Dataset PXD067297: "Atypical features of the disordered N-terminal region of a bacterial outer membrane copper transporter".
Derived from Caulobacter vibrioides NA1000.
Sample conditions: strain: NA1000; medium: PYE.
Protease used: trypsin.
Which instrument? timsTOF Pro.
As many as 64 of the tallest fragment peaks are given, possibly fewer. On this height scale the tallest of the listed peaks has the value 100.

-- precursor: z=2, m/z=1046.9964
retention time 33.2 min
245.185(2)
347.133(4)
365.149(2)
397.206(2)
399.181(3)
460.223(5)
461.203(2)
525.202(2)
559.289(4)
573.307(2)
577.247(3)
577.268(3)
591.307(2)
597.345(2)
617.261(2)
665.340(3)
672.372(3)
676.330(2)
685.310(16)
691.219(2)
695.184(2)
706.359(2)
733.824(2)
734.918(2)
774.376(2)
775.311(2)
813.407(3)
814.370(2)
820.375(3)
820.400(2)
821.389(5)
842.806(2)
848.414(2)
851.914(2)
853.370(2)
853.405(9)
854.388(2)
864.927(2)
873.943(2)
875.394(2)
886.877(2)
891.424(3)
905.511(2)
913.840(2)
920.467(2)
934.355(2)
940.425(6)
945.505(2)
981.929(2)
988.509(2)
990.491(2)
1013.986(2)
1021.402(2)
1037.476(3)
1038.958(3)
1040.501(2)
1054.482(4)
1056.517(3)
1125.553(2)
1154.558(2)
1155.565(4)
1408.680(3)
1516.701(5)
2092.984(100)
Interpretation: YNSLVGADAYVSPAPNDDPK, 90%
Elemental formula: C92H137N23O33; Theoretical neutral mass: 2091.9749 Da; Precursor mass error: +1.6 ppm; Bond coverage: 8 of 19; Source protein: ATP-dependent helicase (CCNA_02121, A0A0H3C9U7); Location: 573-592; Order taken from the database: Y1-S3, L4-V5, G6-D8, P13-A14, P15-K20
Ion assignments:
m/z 347.133: b3-H2O
m/z 365.149: b3
m/z 460.223: b4-H2O
m/z 461.203: b4-NH3
m/z 559.289: b5-H2O
m/z 685.310: y6
m/z 820.375: b8
m/z 853.405: y8
m/z 864.927: y17++
m/z 891.424: b9
m/z 940.425: y9
m/z 1037.476: b10-NH3
m/z 1054.482: b10
m/z 1408.680: b14
m/z 1516.701: y15
m/z 2092.984: precursor